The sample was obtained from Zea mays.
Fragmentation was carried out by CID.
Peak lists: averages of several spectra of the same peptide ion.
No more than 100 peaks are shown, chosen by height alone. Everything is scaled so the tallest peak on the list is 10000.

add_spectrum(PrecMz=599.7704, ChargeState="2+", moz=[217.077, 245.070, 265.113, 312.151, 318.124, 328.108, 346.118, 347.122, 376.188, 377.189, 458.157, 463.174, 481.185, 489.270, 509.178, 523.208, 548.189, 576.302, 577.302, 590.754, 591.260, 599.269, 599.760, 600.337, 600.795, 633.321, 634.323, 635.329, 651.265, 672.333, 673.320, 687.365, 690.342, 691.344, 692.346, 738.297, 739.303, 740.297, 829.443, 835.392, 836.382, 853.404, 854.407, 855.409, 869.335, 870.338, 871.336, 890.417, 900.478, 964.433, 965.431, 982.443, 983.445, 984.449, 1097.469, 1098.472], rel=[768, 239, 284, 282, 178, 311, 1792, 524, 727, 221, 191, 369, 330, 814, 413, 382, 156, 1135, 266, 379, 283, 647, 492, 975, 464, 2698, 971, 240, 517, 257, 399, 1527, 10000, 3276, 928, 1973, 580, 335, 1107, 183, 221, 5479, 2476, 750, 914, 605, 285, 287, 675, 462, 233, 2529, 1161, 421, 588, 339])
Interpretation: TDEYGGSLSNR
Estimated confidence: 99%
Monoisotopic mass: 1197.5262 Da; Share of listed intensity explained: 77%; Backbone bonds with an ion: 8 of 10
Peak annotations:
m/z 217.077: b2
m/z 245.070: int DE
m/z 318.124: a3
m/z 328.108: b3-18
m/z 346.118: b3
m/z 347.122: b3+i
m/z 376.188: y3
m/z 377.189: y3+i
m/z 481.185: a4
m/z 489.270: y4
m/z 509.178: b4
m/z 548.189: b5-18
m/z 576.302: y5
m/z 577.302: y5+i
m/z 590.754: p-18^2
m/z 591.260: p-18^2+i
m/z 599.760: p^2
m/z 633.321: y6
m/z 634.323: y6+i
m/z 635.329: y6+2i
m/z 672.333: y7-18
m/z 673.320: y7-17
m/z 690.342: y7
m/z 691.344: y7+i
m/z 692.346: y7+2i
m/z 835.392: y8-18
m/z 836.382: y8-17
m/z 853.404: y8
m/z 854.407: y8+i
m/z 855.409: y8+2i
m/z 964.433: y9-18
m/z 965.431: y9-18+i
m/z 982.443: y9
m/z 983.445: y9+i
m/z 984.449: y9+2i
m/z 1097.469: y10
m/z 1098.472: y10+i